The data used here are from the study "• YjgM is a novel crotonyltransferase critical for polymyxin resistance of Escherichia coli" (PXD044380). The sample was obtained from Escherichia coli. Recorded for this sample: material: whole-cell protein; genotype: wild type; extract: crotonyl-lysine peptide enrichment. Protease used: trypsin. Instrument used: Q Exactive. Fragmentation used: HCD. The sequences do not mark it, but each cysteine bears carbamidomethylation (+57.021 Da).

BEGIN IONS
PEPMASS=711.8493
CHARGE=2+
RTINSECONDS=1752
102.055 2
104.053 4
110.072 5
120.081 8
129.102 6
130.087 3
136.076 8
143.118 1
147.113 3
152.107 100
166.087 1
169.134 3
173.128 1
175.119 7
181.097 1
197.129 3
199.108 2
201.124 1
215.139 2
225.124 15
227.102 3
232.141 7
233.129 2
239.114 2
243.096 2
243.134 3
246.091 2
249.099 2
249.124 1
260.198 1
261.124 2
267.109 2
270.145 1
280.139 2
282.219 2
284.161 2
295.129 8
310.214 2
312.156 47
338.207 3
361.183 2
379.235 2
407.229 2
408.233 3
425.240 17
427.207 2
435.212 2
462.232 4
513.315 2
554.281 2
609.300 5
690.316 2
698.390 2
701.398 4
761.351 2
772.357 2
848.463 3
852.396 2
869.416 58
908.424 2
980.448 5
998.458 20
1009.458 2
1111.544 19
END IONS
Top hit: DK(+68.03)LEPYFTEGR - firm
Theoretical neutral mass: 1421.6827 Da; Error: +0.9 ppm; Share of listed intensity explained: 60%; Cleavages seen: 9 of 10; Organism: Escherichia coli; Measured neutral mass: 1421.684 Da; Residues the ladder does not order: D1-K2
Peak assignments:
y1+	175.119
y2+	232.141
y3+	361.183
y4+	462.232
y5+	609.300
y6+	772.357
y7+	869.416
y7++	435.212
y8+	998.458
y9+	1111.544
b2+	312.156
b3+	425.240
b4+	554.281
y7-NH3+	852.396
y8-H2O+	980.448
b2-NH3+	295.129
b3-H2O+	407.229
a2+	284.161
EP-CO internal	199.108
LE-CO internal	215.139
LE-H2O internal	225.124
EP internal	227.102
PY-CO internal	233.129
LE internal	243.134
FT internal	249.124
PY internal	261.124
K(+68.03)L-CO internal	282.219
K(+68.03)L internal	310.214
imm(E)	102.055
imm(F)	120.081
imm(Y)	136.076